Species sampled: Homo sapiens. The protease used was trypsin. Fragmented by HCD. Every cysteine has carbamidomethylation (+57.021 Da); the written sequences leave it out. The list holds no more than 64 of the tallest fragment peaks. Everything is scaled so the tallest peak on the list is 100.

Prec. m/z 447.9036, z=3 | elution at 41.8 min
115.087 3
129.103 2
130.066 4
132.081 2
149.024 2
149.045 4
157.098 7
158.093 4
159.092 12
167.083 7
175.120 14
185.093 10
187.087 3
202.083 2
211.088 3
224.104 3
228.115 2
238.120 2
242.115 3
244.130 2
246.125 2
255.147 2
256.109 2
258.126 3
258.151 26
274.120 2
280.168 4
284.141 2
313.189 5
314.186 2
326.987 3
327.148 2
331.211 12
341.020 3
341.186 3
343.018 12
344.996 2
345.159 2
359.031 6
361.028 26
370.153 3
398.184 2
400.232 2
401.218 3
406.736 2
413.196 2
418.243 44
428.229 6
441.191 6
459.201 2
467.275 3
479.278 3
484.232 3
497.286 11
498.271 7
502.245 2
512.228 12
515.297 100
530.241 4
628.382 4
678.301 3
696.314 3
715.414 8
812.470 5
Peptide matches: {"GGSWAAPSLPSGVR": 0.99}
Formula: C59H92N18O18
Mass error: +3.9 ppm
Source protein: PWWP domain-containing DNA repair factor 3A (PWWP3A, Q2TAK8)
Location: 247-260
Protein's organism: Homo sapiens
Residues the ladder does not order: G1-S3, W4-A5, G12-V13
Peak labels:
129.103 → GV-CO internal
157.098 → GV internal
158.093 → y1-NH3
159.092 → W immonium
167.083 → PS-H2O internal
175.120 → y1
185.093 → PS internal
202.083 → b3
224.104 → PSG-H2O internal
242.115 → PSG internal
244.130 → SGV internal
246.125 → SW-CO internal
256.109 → SW-H2O internal
258.126 → WA internal
258.151 → y5(2+)
274.120 → SW internal
314.186 → y3-NH3
327.148 → SWA-H2O internal
331.211 → y3
341.186 → PSGV internal
345.159 → SWA internal
370.153 → b4-H2O
400.232 → y4-H2O
401.218 → y4-NH3
406.736 → y8(2+)
418.243 → y4
441.191 → b5-H2O
459.201 → b5
497.286 → y5-H2O
498.271 → y5-NH3
502.245 → a6
512.228 → b6-H2O
515.297 → y5
530.241 → b6
628.382 → y6
696.314 → b8-H2O
715.414 → y7
812.470 → y8